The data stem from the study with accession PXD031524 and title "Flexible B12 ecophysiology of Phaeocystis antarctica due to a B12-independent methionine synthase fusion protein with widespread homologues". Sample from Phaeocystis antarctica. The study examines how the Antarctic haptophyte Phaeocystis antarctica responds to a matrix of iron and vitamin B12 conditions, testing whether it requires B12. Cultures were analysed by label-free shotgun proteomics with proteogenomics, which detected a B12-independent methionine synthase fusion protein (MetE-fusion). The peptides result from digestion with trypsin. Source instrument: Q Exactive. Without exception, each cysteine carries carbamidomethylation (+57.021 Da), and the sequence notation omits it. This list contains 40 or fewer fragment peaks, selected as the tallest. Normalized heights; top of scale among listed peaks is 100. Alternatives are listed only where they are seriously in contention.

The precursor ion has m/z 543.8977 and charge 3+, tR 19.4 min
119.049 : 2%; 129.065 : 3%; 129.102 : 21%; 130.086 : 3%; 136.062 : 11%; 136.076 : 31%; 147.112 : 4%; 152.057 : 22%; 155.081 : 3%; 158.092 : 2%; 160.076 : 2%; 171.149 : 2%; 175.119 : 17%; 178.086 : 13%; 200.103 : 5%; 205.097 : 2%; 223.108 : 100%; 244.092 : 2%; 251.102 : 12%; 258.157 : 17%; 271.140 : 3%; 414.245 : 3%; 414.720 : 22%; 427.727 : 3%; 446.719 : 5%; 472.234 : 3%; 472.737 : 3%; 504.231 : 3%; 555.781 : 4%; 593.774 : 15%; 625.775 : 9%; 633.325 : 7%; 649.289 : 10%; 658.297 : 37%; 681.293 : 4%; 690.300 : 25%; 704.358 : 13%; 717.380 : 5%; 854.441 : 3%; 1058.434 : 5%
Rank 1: SYENEDGERVEM[+15.9949]R
Confidence: 90%
Modified residues: oxidation on M12; Bond coverage: 5 of 12; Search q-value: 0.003; Protein: Uncharacterized protein (PANT1444_LOCUS2953, A0A7S0E296); Residues: 79-91; Protein's organism: Phaeocystis antarctica; Measured neutral mass: 1628.671 Da
What each peak is: 136.076 imm(Y), 158.092 y1-NH3, 175.119 y1, 223.108 a2, 244.092 int EN, 251.102 b2, 258.157 y2-CH4SO, 414.720 y7-CH4SO^2, 446.719 y7^2, 472.234 y8-CH4SO^2, 472.737 y8-CH4SO^2 iso1, 504.231 y8^2, 593.774 y10-CH4SO^2, 625.775 y10^2, 658.297 y11-CH4SO^2, 681.293 y11-H2O^2, 690.300 y11^2